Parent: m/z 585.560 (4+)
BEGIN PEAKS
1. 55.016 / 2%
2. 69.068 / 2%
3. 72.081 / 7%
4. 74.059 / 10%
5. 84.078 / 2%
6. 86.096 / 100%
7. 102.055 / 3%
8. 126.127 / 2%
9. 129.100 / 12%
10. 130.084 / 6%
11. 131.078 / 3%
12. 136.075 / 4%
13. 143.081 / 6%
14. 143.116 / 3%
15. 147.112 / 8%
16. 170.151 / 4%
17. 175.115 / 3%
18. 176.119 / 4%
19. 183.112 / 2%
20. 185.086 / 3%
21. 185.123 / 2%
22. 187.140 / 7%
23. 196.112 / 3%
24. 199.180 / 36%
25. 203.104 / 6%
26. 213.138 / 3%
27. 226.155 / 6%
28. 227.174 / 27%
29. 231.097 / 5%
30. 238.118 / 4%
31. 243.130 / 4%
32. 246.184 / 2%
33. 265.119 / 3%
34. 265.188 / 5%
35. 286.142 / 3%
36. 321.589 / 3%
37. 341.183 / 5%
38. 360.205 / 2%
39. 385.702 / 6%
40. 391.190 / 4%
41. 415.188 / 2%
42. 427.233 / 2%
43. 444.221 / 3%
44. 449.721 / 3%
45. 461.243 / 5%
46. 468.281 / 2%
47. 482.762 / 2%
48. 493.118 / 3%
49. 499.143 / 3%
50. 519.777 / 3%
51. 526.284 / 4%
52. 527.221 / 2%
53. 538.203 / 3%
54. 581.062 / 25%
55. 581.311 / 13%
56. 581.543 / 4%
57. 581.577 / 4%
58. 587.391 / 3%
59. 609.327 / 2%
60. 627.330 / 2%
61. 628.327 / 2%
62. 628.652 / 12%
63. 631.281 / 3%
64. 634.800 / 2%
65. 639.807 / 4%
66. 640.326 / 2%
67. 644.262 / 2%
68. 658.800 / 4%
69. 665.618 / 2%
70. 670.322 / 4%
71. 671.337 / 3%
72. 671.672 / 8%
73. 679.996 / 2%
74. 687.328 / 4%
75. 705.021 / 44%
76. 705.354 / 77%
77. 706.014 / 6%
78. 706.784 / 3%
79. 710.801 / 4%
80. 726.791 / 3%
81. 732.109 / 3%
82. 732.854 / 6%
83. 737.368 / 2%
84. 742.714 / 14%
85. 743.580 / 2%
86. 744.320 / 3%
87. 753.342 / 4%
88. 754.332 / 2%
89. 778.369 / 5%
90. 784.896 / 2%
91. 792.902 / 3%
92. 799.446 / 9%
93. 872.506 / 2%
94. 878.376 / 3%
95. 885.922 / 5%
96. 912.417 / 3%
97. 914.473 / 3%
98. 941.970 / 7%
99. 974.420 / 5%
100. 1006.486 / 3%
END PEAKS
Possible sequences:
1. ILTEGEKWENPKDPDEVLVK (very strong)
Monoisotopic mass: 2338.2056 Da | Intensity explained: 63% | Bonds covered: 11 of 19 | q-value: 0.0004
Annotation: 72.081 is Imm-V, 74.059 is y1++, 86.096 is Imm-L/I, 102.055 is Imm-E, 129.100 is y1-H2O, 130.084 is y1-NH3, 147.112 is y1, 199.180 is a2, 226.155 is internal-PK, 227.174 is b2, 231.097 is internal-TE, 246.184 is y2, 444.221 is internal-EKW, 527.221 is internal-WENP, 581.062 is p-H2O++++, 581.311 is p-NH3++++, 609.327 is y15+++, 627.330 is y11++, 628.327 is y16+++, 640.326 is b11-H2O++, 671.337 is y17+++, 705.021 is y18+++, 705.354 is y18+++ isotope, 742.714 is y19+++, 784.896 is y13++, 799.446 is y7, 914.473 is y8, 941.970 is y16++, 1006.486 is y17++

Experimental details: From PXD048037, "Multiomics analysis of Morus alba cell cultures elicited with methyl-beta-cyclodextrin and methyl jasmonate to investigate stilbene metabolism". Species of origin: Morus alba. Experimental condition: material: suspension culture cells; extract: total protein, phenol extraction, tryptic digest; time: 24 h. Proteins were proteolysed with trypsin. Tandem mass spectra were obtained on 6550 iFunnel Q-TOF LC/MS by means of CID fragmentation.